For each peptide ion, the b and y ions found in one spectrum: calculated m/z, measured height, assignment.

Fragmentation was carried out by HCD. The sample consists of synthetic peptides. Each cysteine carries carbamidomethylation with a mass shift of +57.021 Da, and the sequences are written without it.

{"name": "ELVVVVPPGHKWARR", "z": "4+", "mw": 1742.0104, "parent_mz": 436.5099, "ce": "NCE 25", "mz_array": [175.1190, 243.1339, 336.5264, 342.2024, 368.8773, 401.9001, 427.2488, 434.9229, 441.2708, 455.7596, 467.9457, 500.9685, 504.2859, 540.3392, 552.8123, 602.3465, 639.4076, 651.8807, 701.4149], "intensity_array": [3, 9, 2, 4, 75, 15, 1, 4, 7, 1, 5, 1, 32, 6, 100, 27, 1, 21, 3], "assignment": ["y1", "b2", "y8(3+)", "b3", "y9(3+)", "y10(3+)", "y6(2+)", "y11(3+)", "b4", "y7(2+)", "y12(3+)", "y13(3+)", "y8(2+)", "b5", "y9(2+)", "y10(2+)", "b6", "y11(2+)", "y12(2+)"]}

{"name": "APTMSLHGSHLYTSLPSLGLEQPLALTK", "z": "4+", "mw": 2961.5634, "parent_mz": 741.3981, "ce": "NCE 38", "mz_array": [147.1128, 169.0972, 248.1605, 270.1448, 321.7129, 361.2445, 432.2816, 510.2400, 545.3657, 566.7820, 601.3014, 642.4185, 648.3137, 698.8375, 738.3604, 742.4107, 770.4771, 795.3818, 798.8956, 847.4219, 890.9380, 899.5197, 1019.4727, 1069.6252, 1132.5568, 1596.7839], "intensity_array": [24, 19, 34, 9, 12, 25, 31, 25, 10, 23, 6, 100, 28, 16, 10, 45, 10, 4, 12, 4, 4, 23, 8, 17, 9, 4], "assignment": ["y1", "b2", "y2", "b3", "y6(2+)", "y3", "y4", "b10(2+)", "y5", "b11(2+)", "b6", "y6", "b12(2+)", "b13(2+)", "b7", "y21(3+)", "y7", "b8", "b15(2+)", "b16(2+)", "b17(2+)", "y8", "b10", "y10", "b11", "b15"]}

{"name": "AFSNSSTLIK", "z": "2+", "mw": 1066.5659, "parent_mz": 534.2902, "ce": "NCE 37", "mz_array": [147.1128, 219.1128, 260.1969, 306.1448, 373.2809, 420.1878, 474.3286, 507.2198, 561.3607, 648.3926, 762.4356, 849.4677, 996.5360], "intensity_array": [44, 64, 33, 7, 22, 1, 17, 1, 21, 34, 28, 100, 3], "assignment": ["y1", "b2", "y2", "b3", "y3", "b4", "y4", "b5", "y5", "y6", "y7", "y8", "y9"]}

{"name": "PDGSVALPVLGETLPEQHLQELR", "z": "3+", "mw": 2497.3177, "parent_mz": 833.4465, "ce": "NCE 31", "mz_array": [175.1190, 213.0870, 270.1085, 288.2030, 357.1405, 398.2272, 417.2456, 456.2089, 462.2565, 526.7778, 527.2460, 545.3042, 575.3042, 631.8462, 640.3301, 658.3882, 737.3828, 746.8914, 775.4021, 795.4471, 831.9441, 836.4512, 881.4783, 923.5057, 930.0047, 949.5353, 986.5468, 1006.5568, 1022.0653, 1052.5483, 1071.5995, 1143.6262, 1149.6011, 1201.1398, 1236.6471, 1262.6852, 1363.7328, 1492.7754, 1549.7969, 1662.8810, 1859.0022], "intensity_array": [15, 20, 38, 19, 27, 2, 9, 16, 2, 2, 44, 14, 51, 7, 41, 12, 3, 3, 10, 14, 16, 11, 3, 10, 84, 8, 15, 5, 12, 6, 5, 3, 100, 2, 4, 13, 14, 5, 15, 3, 3], "assignment": ["y1", "b2", "b3", "y2", "b4", "y6(2+)", "y3", "b5", "y7(2+)", "y8(2+)", "b6", "y4", "y9(2+)", "y10(2+)", "b7", "y5", "b8", "y12(2+)", "y13(2+)", "y6", "y14(2+)", "b9", "y15(2+)", "y7", "y16(2+)", "b10", "y17(2+)", "b11", "y18(2+)", "y8", "y19(2+)", "y21(2+)", "y9", "y22(2+)", "b13", "y10", "y11", "y12", "y13", "y14", "y16"]}

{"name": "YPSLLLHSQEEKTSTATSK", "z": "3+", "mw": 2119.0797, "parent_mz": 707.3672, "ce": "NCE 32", "mz_array": [147.1128, 234.1448, 261.1234, 335.1925, 594.3093, 648.8175, 695.3570, 717.3470, 773.8890, 830.4310, 886.9731, 930.4891, 952.4946, 979.0154, 1296.6278, 1297.6423], "intensity_array": [30, 8, 14, 11, 8, 14, 26, 64, 42, 52, 36, 100, 10, 41, 25, 11], "assignment": ["y1", "y2", "b2", "y3", "y6", "y12(2+)", "y7", "y13(2+)", "y14(2+)", "y15(2+)", "y16(2+)", "y17(2+)", "y9", "y18(2+)", "y12", "b11"]}

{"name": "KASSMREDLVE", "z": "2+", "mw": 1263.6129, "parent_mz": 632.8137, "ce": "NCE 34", "mz_array": [148.0604, 200.1394, 247.1288, 287.1714, 331.1761, 360.2129, 374.2034, 395.6974, 453.2109, 475.2399, 505.2439, 509.7529, 533.2477, 559.2872, 604.2825, 661.3450, 790.3876, 891.4241, 905.4146, 978.4561, 1018.4986, 1065.4882, 1117.5670, 1136.5253], "intensity_array": [51, 20, 28, 4, 1, 1, 1, 2, 100, 1, 1, 52, 2, 31, 1, 2, 2, 8, 28, 11, 26, 52, 6, 47], "assignment": ["y1", "b2", "y2", "b3", "b6(2+)", "y3", "b4", "b7(2+)", "b8(2+)", "y4", "b5", "b9(2+)", "y9(2+)", "b10(2+)", "y5", "b6", "b7", "y7", "b8", "y8", "b9", "y9", "b10", "y10"]}

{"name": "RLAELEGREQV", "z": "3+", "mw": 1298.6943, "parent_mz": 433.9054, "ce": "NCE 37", "mz_array": [118.0863, 246.1448, 270.1924, 341.2296, 463.2643, 470.2722, 527.7856, 531.2885, 583.3562, 588.3100, 591.8149, 712.3988, 717.3526, 769.4203, 830.4366], "intensity_array": [5, 1, 10, 30, 7, 100, 5, 1, 18, 34, 2, 3, 23, 2, 3], "assignment": ["y1", "y2", "b2", "b3", "b8(2+)", "b4", "b9(2+)", "y4", "b5", "y5", "b10(2+)", "b6", "y6", "b7", "y7"]}

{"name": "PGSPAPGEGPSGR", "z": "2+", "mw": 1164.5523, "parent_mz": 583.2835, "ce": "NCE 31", "mz_array": [155.0815, 175.1190, 242.1135, 339.1663, 378.6854, 410.2034, 414.2039, 416.2252, 462.7303, 473.2467, 506.2463, 534.7571, 602.2892, 659.3107, 693.3203, 756.3635, 827.4006, 924.4534, 1011.4854, 1068.5068], "intensity_array": [22, 4, 51, 4, 52, 30, 7, 3, 40, 18, 22, 3, 3, 7, 5, 100, 13, 50, 8, 16], "assignment": ["b2", "y1", "b3", "b4", "y8(2+)", "b5", "y9(2+)", "y4", "y10(2+)", "y5", "y11(2+)", "y12(2+)", "y6", "y7", "b8", "y8", "y9", "y10", "y11", "y12"]}

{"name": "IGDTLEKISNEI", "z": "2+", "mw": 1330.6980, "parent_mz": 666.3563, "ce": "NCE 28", "mz_array": [132.1019, 171.1128, 261.1445, 286.1397, 375.1874, 387.1874, 462.2195, 500.2715, 536.2877, 575.3035, 600.8090, 609.8143, 629.3141, 703.3985, 757.4091, 832.4411, 870.4931, 945.5251, 957.5251, 1046.5729, 1071.5681, 1161.5997, 1200.6107, 1218.6212], "intensity_array": [33, 48, 17, 64, 8, 65, 12, 24, 9, 7, 47, 3, 28, 55, 41, 100, 54, 55, 35, 39, 41, 31, 44, 85], "assignment": ["y1", "b2", "y2", "b3", "y3", "b4", "y4", "b5", "b10(2+)", "y5", "b11(2+)", "y11(2+)", "b6", "y6", "b7", "y7", "b8", "y8", "b9", "y9", "b10", "y10", "b11", "y11"]}

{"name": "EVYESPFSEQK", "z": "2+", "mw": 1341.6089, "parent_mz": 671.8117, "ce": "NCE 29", "mz_array": [147.1128, 229.1183, 275.1714, 368.1872, 392.1816, 404.2140, 411.7032, 491.2460, 521.2242, 557.7562, 608.2562, 638.3144, 735.3672, 822.3992, 852.3774, 951.4418, 1114.5051, 1213.5735], "intensity_array": [5, 35, 9, 8, 8, 5, 6, 22, 4, 6, 1, 9, 99, 100, 1, 44, 66, 1], "assignment": ["y1", "b2", "y2", "y6(2+)", "b3", "y3", "y7(2+)", "y4", "b4", "y9(2+)", "b5", "y5", "y6", "y7", "b7", "y8", "y9", "y10"]}

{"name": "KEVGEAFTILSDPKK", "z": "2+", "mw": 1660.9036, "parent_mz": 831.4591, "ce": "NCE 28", "mz_array": [147.1128, 258.1448, 275.2078, 357.2133, 372.2605, 414.2347, 431.7189, 487.2875, 543.2773, 560.3240, 574.3195, 614.3144, 653.3561, 687.4036, 694.3588, 702.8903, 758.4063, 761.3828, 767.4116, 800.4876, 862.4305, 901.5353, 975.5146, 1048.6038, 1088.5986, 1119.6409, 1175.6306, 1248.6835, 1290.6576, 1305.7048, 1404.7733, 1533.8159], "intensity_array": [6, 7, 5, 14, 100, 2, 1, 5, 10, 1, 10, 10, 2, 12, 1, 8, 3, 8, 13, 6, 6, 13, 10, 14, 7, 14, 3, 4, 34, 16, 11, 1], "assignment": ["y1", "b2", "y2", "b3", "y3", "b4", "b8(2+)", "y4", "b5", "y10(2+)", "y5", "b6", "y12(2+)", "y6", "b13(2+)", "y13(2+)", "b14(2+)", "b7", "y14(2+)", "y7", "b8", "y8", "b9", "y9", "b10", "y10", "b11", "y11", "b12", "y12", "y13", "y14"]}

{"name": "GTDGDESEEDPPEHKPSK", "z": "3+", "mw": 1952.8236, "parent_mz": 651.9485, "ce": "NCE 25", "mz_array": [159.0764, 274.1034, 331.1248, 331.1976, 411.7271, 446.1518, 460.2534, 517.7669, 575.1943, 582.2882, 646.8095, 690.3255, 754.8468, 812.3603, 840.8710, 898.3845, 919.4996, 1035.3385], "intensity_array": [22, 4, 3, 4, 2, 4, 100, 3, 3, 6, 5, 26, 19, 18, 44, 100, 22, 17], "assignment": ["b2", "b3", "b4", "y3", "y7(2+)", "b5", "y8(2+)", "y9(2+)", "b6", "y10(2+)", "y11(2+)", "y12(2+)", "y13(2+)", "y14(2+)", "y15(2+)", "y16(2+)", "y8", "b10"]}